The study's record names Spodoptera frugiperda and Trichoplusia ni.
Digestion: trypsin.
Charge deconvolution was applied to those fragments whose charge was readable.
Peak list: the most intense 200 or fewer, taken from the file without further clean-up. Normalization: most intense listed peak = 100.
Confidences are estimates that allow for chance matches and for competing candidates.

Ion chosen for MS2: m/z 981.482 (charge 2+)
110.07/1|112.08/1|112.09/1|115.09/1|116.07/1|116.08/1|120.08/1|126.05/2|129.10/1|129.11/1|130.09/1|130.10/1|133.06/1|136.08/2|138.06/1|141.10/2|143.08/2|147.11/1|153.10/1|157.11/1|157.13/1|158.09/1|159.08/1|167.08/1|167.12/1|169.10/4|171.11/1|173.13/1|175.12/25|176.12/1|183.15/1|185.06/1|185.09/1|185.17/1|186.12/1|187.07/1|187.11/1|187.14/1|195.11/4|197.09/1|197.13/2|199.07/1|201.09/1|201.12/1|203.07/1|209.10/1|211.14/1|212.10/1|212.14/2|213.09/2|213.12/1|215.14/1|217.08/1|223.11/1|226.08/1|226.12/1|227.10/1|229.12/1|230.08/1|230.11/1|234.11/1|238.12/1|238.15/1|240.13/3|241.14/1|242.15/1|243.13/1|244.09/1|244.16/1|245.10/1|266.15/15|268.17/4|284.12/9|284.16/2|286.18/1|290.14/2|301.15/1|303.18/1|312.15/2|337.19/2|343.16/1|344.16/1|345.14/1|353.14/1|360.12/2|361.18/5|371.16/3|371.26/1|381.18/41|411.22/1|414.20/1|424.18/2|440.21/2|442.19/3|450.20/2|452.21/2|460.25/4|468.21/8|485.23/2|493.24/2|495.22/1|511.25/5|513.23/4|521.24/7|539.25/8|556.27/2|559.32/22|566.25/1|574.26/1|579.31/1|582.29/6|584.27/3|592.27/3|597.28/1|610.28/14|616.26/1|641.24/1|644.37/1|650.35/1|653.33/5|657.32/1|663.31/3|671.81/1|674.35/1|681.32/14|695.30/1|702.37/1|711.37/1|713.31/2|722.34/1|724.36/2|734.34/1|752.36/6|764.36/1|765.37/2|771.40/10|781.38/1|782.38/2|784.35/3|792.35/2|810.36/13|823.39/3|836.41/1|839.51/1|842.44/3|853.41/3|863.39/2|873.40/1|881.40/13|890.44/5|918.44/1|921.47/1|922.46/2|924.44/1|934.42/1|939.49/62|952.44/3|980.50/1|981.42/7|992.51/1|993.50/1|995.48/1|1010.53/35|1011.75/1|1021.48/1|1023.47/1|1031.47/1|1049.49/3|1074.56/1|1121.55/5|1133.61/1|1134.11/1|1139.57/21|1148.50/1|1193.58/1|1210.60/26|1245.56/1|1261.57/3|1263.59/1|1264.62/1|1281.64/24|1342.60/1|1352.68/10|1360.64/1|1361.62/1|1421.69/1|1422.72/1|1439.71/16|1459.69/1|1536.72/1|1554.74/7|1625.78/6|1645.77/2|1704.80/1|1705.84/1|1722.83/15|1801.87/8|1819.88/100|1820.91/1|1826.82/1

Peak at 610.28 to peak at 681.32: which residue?
The separation is 71.04, consistent with alanine (A) at residue mass 71.04.

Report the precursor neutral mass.
Using (m/z − 1.00728) × 2, the mass is 1960.949 Da.

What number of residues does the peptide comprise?
Peptide length = 21 residues.

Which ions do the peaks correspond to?
y1 +R at 175.12 | y2 +D at 290.14 | y3 +A at 361.18 | y4 +V at 460.25 | y5 +V at 559.32 | y6 +D at 674.35 | y7 +P at 771.40 | y8 +A at 842.44 | y9 +P at 939.49 | y10 +A at 1010.53 | y11 +E at 1139.57 | y12 +A at 1210.60 | y13 +A at 1281.64 | y14 +A at 1352.68 | y15 +S at 1439.71 | y16 +D at 1554.74 | y17 +A at 1625.78 | y18 +P at 1722.83 | y19 +P at 1819.88 | b2 +AA at 143.08 | b3 +P at 240.13 | b4 +P at 337.19 | b7 +ADS at 610.28 | b8 +A at 681.32 | b9 +A at 752.36 | b10 +A at 823.39 | b11 +E at 952.44 | b12 +A at 1023.47 | y1-H2O at 157.11 | y1-NH3 at 158.09 | y3-NH3 at 344.16 | y6-NH3 at 657.32 | y9-H2O at 921.47 | y9-NH3 at 922.46 | y10-H2O at 992.51 | y10-NH3 at 993.50 | y11-H2O at 1121.55 | y12-NH3 at 1193.58 | y13-NH3 at 1264.62 | y15-H2O at 1421.69 | y16-H2O at 1536.72 | y18-H2O at 1704.80 | y18-NH3^2+ at 853.41 | y19-H2O at 1801.87 | b7-H2O at 592.27 | b8-H2O at 663.31 | b9-H2O at 734.34 | b11-H2O at 934.42 | a2 at 115.09 | a3 at 212.14 | a7 at 582.29 | a8 at 653.33 | a9 at 724.36 | a11 at 924.44 | a12 at 995.48 | internal AP-CO at 141.10 | internal SA at 159.08 | internal PP-CO at 167.12 | internal AP at 169.10 | internal VA at 171.11 | internal DS-H2O at 185.06 | internal PD-CO at 185.09 | internal AD at 187.07 | internal PP at 195.11 | internal AE at 201.09 | internal DS at 203.07 | internal SAA-H2O at 212.10 | internal PD at 213.09 | internal SAA at 230.11 | internal APP at 266.15 | internal PAD at 284.12 | internal SAAA at 301.15 | internal PDV at 312.15 | internal AAAE at 343.16 | internal ADSA at 345.14 | internal PADS at 371.16 | internal PPAD at 381.18 | internal PDVV at 411.22 | internal PADSA at 442.19 | internal PPADS at 468.21 | internal PADSAA at 513.23 | internal PPADSA at 539.25 | internal PAPDVV at 579.31 | internal PDVVAD at 597.28 | imm(R-NH3) at 112.09 | y1 13C at 176.12 | b3 13C at 241.14

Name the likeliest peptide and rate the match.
{"AAPPADSAAAEAPAPDVVADR": 0.99}

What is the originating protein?
SFRICE_000617 (SFRICE_000617, A0A2H1V105, Spodoptera frugiperda), residues 1285 to 1305 (other genes whose proteins hold it: 1).